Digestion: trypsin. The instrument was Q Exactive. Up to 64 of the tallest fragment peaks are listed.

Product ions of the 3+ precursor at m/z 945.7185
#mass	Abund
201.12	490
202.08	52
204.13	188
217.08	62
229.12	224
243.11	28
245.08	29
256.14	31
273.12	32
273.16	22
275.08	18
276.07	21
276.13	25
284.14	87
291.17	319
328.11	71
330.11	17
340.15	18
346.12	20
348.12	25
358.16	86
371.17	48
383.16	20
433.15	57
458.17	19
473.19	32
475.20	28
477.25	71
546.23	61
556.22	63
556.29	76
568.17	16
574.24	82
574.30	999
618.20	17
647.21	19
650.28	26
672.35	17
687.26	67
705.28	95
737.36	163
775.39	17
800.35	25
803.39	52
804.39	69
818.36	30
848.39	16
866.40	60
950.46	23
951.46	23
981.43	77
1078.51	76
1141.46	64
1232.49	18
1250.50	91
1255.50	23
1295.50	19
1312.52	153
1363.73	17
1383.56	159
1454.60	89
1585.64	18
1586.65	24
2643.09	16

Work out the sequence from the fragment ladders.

The precursor at m/z 945.7185 with charge 3+ has a neutral mass of 2834.134 Da.

For the y series, read from the C-terminus and start from water plus a proton (19.018):
y2 204.13: +185.11 = a gap that fits G + K (order open)
y3 291.17: +87.04 = S
y4 477.25: +186.08 = W
y5 574.30: +97.05 = P
y6 737.36: +163.06 = Y
y7 866.40: +129.04 = E
y8 981.43: +115.03 = D
y9 1141.46: +160.03 = C(+57.02)
y10 1255.50: +114.04 = N
y11 1312.52: +57.02 = G
y12 1383.56: +71.04 = A
y13 1454.60: +71.04 = A
y14 1585.64: +131.04 = M
MH+ minus the last y ion: 1249.50 = an unassigned stretch

From the N-terminus, the b series, with one proton (1.007) as its origin:
b2 229.12: +228.11 = a gap that fits D + L/I, or E + V, or M + P (order open)
b3 358.16: +129.04 = E
b4 473.19: +115.03 = D
b5 574.24: +101.05 = T
b6 705.28: +131.04 = M
b7 818.36: +113.08 = L/I
b(n) 1250.50: +432.14 = an unassigned stretch

What the steps support is (228.11 Da)EDTML(432.14 Da)MAAGNC(+57.02)DEYPWS(185.11 Da); they leave the rest open. I and L are not distinguished.

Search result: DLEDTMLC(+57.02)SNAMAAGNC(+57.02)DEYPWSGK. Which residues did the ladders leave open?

DL accounts for the 228.11 gap (calc. 228.111).
C(+57.02)SNA accounts for the 432.14 gap (calc. 432.143).
GK accounts for the 185.11 gap (calc. 185.116).
Calculated mass 2834.129 Da; observed 2834.134 Da.

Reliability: 0.99
Matched peaks: {"y(2)+": 204.13, "y(3)+": 291.17, "y(4)+": 477.25, "y(5)+": 574.30, "y(6)+": 737.36, "y(7)+": 866.40, "y(8)+": 981.43, "y(9)+": 1141.46, "y(10)+": 1255.50, "y(11)+": 1312.52, "y(12)+": 1383.56, "y(13)+": 1454.60, "y(14)+": 1585.64, "b(2)+": 229.12, "b(3)+": 358.16, "b(4)+": 473.19, "b(5)+": 574.24, "b(6)+": 705.28, "b(7)+": 818.36, "b(11)+": 1250.50, "y(3)-H2O+": 273.16, "y(5)-H2O+": 556.29, "y(7)-H2O+": 848.39, "y(11)-NH3+": 1295.50, "b(3)-H2O+": 340.15, "b(5)-H2O+": 556.22, "b(6)-H2O+": 687.26, "b(7)-H2O+": 800.35, "b(11)-H2O+": 1232.49, "a(2)+": 201.12, "internal SN": 202.08, "internal DT": 217.08, "internal AGN": 243.11, "internal ED": 245.08, "internal PW-CO": 256.14, "internal SNA": 273.12, "internal NC(+57.02)": 275.08, "internal C(+57.02)D": 276.07, "internal PW": 284.14, "internal EDT-H2O": 328.11, "internal DTM-H2O": 330.11, "internal EDT": 346.12, "internal DTM": 348.12, "internal PWS": 371.17, "internal C(+57.02)SNA": 433.15, "internal LC(+57.02)SN": 475.20, "internal C(+57.02)DEY": 568.17, "y(14)+ isotope": 1586.65}